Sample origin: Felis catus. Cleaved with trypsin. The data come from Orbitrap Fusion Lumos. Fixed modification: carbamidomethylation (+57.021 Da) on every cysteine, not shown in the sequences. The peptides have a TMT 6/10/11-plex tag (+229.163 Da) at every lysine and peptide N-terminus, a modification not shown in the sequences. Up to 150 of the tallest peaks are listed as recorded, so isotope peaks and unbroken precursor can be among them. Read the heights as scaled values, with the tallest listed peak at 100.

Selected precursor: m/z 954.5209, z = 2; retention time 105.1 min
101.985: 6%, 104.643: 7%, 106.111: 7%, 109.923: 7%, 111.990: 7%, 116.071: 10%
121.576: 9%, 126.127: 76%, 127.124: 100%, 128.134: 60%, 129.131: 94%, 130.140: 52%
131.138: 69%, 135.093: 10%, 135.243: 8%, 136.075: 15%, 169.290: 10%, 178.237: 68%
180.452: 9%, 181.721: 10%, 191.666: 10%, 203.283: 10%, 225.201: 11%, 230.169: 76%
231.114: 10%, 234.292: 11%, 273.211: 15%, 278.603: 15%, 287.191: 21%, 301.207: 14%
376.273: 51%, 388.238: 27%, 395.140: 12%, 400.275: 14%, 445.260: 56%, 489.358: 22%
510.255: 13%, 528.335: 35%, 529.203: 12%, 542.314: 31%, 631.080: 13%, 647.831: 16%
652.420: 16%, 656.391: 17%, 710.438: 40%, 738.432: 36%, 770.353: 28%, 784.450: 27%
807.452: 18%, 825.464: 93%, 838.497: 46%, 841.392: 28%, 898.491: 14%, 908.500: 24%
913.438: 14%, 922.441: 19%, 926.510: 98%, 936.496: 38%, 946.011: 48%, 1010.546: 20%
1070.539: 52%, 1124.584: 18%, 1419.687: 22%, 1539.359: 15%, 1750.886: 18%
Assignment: GLQQQNGDWYLK (99%)
PTMs: only the fixed ones; Chemical formula: C81[13C]8H136N20[15N]2O24; Error: -1.8 ppm; Explained intensity: 53%; Bond coverage: 10 of 11; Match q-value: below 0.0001; Source protein: IQ motif containing GTPase activating protein 1 (IQGAP1, A0ABI7Y4J9); Protein positions: 337-348; Species: Felis catus; Observed mass: 1907.027 Da
Peak annotations: 126.127 = reporter ion | 127.124 = reporter ion | 128.134 = reporter ion | 129.131 = reporter ion | 130.140 = reporter ion | 131.138 = reporter ion | 136.075 = imm. Y | 230.169 = tag ion | 287.191 = b_1 | 376.273 = y_1 | 400.275 = b_2 | 489.358 = y_2 | 528.335 = b_3 | 652.420 = y_3 | 656.391 = b_4 | 784.450 = b_5 | 838.497 = y_4 | 898.491 = b_6 | 936.496 = y_5-NH3 | 946.011 = prec-NH3 2+ | 1010.546 = y_6 | 1070.539 = b_8 | 1124.584 = y_7 | 1419.687 = b_10